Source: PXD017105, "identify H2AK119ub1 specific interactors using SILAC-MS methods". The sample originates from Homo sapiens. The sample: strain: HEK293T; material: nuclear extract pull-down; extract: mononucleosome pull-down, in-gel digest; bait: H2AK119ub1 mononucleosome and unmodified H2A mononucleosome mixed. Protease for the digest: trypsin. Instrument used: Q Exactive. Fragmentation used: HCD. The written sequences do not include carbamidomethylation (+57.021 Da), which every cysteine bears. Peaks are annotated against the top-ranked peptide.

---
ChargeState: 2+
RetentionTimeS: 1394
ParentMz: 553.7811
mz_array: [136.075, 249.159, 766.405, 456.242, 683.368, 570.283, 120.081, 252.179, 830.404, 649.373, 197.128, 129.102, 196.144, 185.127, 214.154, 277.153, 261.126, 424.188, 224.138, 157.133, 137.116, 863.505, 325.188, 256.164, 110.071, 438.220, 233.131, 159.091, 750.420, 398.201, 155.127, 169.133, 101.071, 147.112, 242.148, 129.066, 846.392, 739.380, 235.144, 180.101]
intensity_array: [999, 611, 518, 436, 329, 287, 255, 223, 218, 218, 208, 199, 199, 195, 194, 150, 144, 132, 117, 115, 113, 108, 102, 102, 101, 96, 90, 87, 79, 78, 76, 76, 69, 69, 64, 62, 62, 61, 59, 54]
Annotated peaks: 185.127 y1 | 456.242 y4 | 570.283 y5 | 683.368 y6 | 830.404 y7 | 277.153 b2 | 424.188 b3 | 766.405 y7-CH4SO | 249.159 a2 | 233.131 internal-IM(+15.99)-CO | 261.126 internal-IM(+15.99) | 325.188 internal-LNP | 136.075 immonium Y
Peptide call: YIM(+15.99)LNPSSR(+10.01)
Assignment confidence: very high
Next best: none
Mods: oxidation on M3 and a heavy SILAC label on R9 | Molecular formula: C41[13C]6H77N9[15N]4O15S | Calculated monoisotopic mass: 1105.5465 Da | Mass error: +1.0 ppm | Bonds covered: 5 of 8 | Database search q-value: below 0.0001 | From protein: DNA topoisomerase 1 (TOP1, P11387) | Protein positions: 426-434 | Observed mass: 1105.548 Da